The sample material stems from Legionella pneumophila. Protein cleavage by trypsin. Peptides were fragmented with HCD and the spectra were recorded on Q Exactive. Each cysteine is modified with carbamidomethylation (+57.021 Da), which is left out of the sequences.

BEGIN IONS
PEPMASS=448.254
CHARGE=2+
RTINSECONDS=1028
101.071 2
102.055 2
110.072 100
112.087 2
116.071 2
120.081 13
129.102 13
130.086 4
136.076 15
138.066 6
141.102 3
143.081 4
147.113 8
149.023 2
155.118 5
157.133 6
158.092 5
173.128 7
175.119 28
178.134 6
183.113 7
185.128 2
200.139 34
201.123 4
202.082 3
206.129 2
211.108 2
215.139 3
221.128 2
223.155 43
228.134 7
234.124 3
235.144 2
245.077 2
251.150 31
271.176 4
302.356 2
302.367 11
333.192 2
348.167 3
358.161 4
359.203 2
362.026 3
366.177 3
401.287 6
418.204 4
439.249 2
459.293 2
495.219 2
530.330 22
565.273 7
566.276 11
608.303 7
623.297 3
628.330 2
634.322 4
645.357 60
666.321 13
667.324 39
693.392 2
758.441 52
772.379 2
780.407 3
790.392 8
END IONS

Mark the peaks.
102.055 immonium E | 110.072 immonium H | 112.087 immonium R-17 | 158.092 y1-17 | 175.119 y1 | 201.123 a2 | 211.108 b2-18 | 271.176 y2-17 | 348.167 b3-18 | 366.177 b3 | 401.287 y3 | 439.249 precursor-18(2+) | 495.219 b4 | 530.330 y4 | 608.303 b5

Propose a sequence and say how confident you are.
1. DIHEIIR (0.90)